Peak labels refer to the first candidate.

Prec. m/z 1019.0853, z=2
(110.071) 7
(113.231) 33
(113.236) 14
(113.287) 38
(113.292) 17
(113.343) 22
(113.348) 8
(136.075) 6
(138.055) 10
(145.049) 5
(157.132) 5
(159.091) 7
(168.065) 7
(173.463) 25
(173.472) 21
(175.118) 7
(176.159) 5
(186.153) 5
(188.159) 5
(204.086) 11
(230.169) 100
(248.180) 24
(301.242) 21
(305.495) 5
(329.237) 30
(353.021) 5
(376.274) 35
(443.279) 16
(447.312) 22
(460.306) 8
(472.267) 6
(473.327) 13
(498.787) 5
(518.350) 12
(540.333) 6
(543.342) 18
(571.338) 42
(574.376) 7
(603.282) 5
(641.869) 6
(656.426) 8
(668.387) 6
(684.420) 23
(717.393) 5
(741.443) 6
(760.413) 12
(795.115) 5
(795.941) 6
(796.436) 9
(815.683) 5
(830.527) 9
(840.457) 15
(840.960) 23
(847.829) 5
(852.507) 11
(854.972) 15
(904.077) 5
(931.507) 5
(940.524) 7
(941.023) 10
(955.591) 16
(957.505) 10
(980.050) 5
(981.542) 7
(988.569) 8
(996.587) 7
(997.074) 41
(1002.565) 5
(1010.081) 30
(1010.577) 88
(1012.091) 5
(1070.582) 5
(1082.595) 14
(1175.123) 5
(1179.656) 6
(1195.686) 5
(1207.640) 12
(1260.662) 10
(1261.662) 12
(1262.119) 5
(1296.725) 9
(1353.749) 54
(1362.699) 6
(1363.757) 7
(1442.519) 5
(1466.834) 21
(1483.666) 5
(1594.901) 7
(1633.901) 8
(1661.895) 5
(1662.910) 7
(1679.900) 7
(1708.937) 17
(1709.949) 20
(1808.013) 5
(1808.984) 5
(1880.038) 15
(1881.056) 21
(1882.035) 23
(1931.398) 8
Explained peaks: 230.17 = cleaved tag, 301.24 = a1, 329.24 = b1, 376.27 = y1, 443.28 = b2, 447.31 = y2, 518.35 = y3, 543.34 = a3, 571.34 = b3, 656.43 = a4, 684.42 = b4, 741.44 = b5, 830.53 = y6, 854.97 = y14++, 981.54 = y7, 1010.08 = parent-H2O++, 1010.58 = parent-NH3++, 1082.60 = y8, 1179.66 = a9, 1195.69 = y9, 1207.64 = b9, 1260.66 = b10-H2O, 1261.66 = b10-NH3, 1296.73 = y10, 1353.75 = y11, 1466.83 = y12, 1594.90 = y13, 1633.90 = a14, 1661.90 = b14, 1662.91 = b14 M+1, 1708.94 = y14, 1709.95 = y14 M+1
Peptide: [TMT6plex]-VNQIGTLTEAIQAAK[TMT6plex] + a sodium ion in place of a proton (+21.982 Da) (site open), high
Protein match: Enolase (CTHT_0067300, G0SGR6); Position in protein: 348-362; Measured neutral mass: 2036.156 Da

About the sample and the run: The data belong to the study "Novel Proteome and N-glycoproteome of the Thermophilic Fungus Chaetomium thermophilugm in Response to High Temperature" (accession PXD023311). Organism: Thermochaetoides thermophila. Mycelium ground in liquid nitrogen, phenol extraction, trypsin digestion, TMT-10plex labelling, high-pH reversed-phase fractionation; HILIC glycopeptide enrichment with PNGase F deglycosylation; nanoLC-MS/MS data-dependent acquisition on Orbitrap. Digestion was done with trypsin. Fragmentation by HCD; spectra measured on Q Exactive Plus.